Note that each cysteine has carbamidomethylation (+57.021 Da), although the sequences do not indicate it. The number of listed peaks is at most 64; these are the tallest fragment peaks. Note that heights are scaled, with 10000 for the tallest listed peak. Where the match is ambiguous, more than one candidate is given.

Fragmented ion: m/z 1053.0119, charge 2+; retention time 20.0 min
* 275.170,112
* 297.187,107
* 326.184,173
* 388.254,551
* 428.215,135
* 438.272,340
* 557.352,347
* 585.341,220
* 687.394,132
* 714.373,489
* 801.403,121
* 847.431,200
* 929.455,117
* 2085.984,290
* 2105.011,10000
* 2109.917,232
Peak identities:
parent: 2105.01
y4: 388.25
b7: 714.37
b5: 438.27
b6: 585.34
y8: 847.43
y7: 687.39
b8: 801.40
b9: 929.46
y3: 275.17
Match: GPAVIFESQEEACEGILAGK
ID confidence: 90%
Modifications: only the fixed ones
Elemental formula: C91H145N23O32S
Calculated mass: 2104.0147 Da
Precursor mass error: -2.6 ppm
Intensity explained: 91%
From protein: Dihydroxy-acid dehydratase (ilvD, B2UR52)
Taxon: Akkermansia muciniphila
Residues the ladder does not order: G1-I5, E10-A12, E14-I16, A18-K20

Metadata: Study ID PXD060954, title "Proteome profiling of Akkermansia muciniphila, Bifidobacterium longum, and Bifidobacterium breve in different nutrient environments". The analysed material came from Akkermansia muciniphila ATCC BAA-835. Recorded for this sample: strain: ATCC BAA-835; treatment: monoculture; medium: BHI base medium; material: cell pellet; time: 24 h. Protease: trypsin. Instrument: timsTOF Pro.